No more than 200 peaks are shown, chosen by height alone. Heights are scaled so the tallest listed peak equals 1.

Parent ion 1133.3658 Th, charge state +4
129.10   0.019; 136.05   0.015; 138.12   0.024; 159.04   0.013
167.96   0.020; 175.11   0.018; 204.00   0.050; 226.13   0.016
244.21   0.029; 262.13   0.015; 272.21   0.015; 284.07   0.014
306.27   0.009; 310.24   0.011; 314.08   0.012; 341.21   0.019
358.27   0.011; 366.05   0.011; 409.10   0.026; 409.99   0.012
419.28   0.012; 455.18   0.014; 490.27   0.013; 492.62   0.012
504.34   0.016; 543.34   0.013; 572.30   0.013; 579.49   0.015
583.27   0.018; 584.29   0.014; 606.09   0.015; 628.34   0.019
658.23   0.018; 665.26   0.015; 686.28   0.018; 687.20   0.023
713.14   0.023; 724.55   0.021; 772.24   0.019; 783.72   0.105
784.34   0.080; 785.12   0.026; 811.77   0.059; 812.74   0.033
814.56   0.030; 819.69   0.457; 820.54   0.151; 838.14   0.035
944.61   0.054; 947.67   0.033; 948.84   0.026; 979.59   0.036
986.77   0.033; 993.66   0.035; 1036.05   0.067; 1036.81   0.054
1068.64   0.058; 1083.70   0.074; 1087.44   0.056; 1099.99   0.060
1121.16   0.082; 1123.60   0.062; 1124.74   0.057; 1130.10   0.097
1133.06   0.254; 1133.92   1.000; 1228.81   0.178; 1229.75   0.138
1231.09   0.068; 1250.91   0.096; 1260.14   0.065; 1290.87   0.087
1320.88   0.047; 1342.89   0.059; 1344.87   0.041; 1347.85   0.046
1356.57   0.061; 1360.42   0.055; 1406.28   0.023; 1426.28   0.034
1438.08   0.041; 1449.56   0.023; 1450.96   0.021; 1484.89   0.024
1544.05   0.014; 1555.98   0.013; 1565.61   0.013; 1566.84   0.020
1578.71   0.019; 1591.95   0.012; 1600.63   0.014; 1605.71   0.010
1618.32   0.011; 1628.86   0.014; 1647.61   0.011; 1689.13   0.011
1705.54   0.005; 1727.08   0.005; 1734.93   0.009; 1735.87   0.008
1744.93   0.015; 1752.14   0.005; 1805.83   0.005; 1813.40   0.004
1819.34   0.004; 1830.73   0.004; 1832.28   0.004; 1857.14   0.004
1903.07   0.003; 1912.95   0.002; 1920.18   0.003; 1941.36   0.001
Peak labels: no assignments
Leading candidate: none found
Measured neutral mass: 4529.434 Da

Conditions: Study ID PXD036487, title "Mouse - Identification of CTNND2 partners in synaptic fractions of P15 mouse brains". The sample analysed here came from Mus musculus. Sample conditions: strain: Swiss; material: brain synaptic membrane fraction; time: postnatal day 15. Cleaved with trypsin. Instrument: Orbitrap Fusion; fragmentation: HCD. Low-resolution MS/MS; allow 0.5 m/z on fragment masses.